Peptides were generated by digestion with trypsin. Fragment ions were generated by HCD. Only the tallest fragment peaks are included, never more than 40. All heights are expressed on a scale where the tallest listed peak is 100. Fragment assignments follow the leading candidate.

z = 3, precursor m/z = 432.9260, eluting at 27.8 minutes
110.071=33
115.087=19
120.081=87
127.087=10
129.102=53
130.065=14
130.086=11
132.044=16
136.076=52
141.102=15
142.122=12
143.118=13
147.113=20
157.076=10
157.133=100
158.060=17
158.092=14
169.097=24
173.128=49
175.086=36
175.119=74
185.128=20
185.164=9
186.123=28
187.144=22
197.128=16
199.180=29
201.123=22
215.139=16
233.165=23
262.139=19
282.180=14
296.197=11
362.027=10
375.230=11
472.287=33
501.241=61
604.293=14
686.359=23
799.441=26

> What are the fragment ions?
175.119 = y1 +R | 501.241 = y4 +PND | 686.359 = y5 +K[+57.0215] | 799.441 = y6 +L | 185.128 = b2 +AI | 158.092 = y1-17 | 157.133 = a2

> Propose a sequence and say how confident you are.
AILTVLK[+57.0215]PNDR, probability 0.90